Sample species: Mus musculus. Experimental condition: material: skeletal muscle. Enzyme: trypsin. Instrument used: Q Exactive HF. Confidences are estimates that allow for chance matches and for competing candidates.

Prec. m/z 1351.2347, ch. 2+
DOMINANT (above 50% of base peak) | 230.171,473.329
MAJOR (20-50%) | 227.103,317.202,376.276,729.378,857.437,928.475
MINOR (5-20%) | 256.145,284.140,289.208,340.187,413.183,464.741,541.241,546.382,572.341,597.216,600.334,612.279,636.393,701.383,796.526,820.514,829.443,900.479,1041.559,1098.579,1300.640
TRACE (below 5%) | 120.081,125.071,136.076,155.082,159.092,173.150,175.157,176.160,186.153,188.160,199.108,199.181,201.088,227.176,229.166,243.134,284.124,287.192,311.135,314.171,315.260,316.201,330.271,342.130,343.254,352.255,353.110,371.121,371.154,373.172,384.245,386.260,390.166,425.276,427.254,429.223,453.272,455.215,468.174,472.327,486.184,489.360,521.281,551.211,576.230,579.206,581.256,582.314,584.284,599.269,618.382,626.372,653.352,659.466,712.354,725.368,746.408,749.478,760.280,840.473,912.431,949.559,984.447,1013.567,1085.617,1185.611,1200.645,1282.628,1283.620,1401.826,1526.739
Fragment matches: y2 473.329; whole tag 230.171; b6 928.475; PE internal 227.103; y1 376.276; b1 317.202; b5 857.437; b4 729.378; y3 636.393; b10 1300.640; b7 1041.559; PEL internal 340.187; a1 289.208; b3 600.334; PW internal 284.140; a3 572.341; PWE internal 413.183; a6 900.479; a5 829.443; a4 701.383; PWEQA internal 612.279; PWEQ internal 541.241; y5 820.514; b8 1098.579; PW-CO internal 256.145; PELLEA internal 653.352; PE-CO internal 199.108; y4 749.478; PELLE internal 582.314; PELL internal 453.272; LEA internal 314.171; DPE internal 342.130; a7 1013.567; b9 1185.611; Y immonium 136.076; y6 949.559; EL internal 243.134; PWEQAI internal 725.368; b12 1526.739; y3-H2O 618.382; W immonium 159.092; IGSD internal 373.172; y10 1401.826; b10-NH3 1283.620; a2 386.260; b10-H2O 1282.628; LL internal 227.176; DPEL internal 455.215; LLEA internal 427.254; EA internal 201.088; LL-CO internal 199.181
Likeliest peptide: (tmt)-SPWEQAIGSDPELLEALYPK(tmt) - firm
Mods: a TMT 6/10/11-plex tag on the N-terminus and a TMT 6/10/11-plex tag on K20 | Molecular formula: C119[13C]8H195N25[15N]2O37 | Theoretical neutral mass: 2700.4416 Da | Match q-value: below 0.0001 | Source protein: Myozenin-2 (Myoz2, Q9JJW5) | Position in protein: 150-169 | Protein's organism: Mus musculus | Observed mass: 2700.455 Da | Residues the ladder does not order: P2-W3, P11-E12